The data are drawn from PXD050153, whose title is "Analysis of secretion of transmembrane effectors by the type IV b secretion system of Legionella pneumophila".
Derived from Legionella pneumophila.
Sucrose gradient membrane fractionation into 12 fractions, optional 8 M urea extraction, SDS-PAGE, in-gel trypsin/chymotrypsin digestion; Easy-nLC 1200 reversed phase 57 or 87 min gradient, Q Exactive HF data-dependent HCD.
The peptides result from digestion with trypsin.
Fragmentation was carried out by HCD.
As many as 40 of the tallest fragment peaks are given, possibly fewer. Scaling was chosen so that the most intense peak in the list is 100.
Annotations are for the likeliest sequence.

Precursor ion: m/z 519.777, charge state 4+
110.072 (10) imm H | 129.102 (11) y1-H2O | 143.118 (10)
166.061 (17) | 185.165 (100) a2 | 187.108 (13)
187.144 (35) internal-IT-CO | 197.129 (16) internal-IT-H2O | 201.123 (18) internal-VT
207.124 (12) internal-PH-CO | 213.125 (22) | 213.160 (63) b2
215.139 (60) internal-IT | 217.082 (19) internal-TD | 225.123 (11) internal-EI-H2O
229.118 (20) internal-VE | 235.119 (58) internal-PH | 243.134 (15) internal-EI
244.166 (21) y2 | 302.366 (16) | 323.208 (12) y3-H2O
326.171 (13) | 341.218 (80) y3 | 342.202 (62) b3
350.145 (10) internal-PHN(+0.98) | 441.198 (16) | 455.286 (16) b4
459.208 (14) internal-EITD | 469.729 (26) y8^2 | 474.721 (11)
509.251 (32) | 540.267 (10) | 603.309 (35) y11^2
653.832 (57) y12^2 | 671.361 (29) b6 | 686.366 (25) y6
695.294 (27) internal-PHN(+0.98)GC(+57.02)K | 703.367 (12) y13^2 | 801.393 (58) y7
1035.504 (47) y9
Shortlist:
- IVEITDVTGIPHN(+0.98)GC(+57.02)KPPK: 99%
PTMs: deamidation on N13 and carbamidomethylation on C15
Chemical formula: C91H150N24O29S
Matched intensity: 86%
Backbone bonds with an ion: 12 of 18
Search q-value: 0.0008
Source protein: Small ribosomal subunit protein uS11 (rpsK, Q5ZYM0)
Taxon: Legionella pneumophila
Stretches of unproven order: I1-V2, T5-D6, G9-I10, G14-K16, P18-K19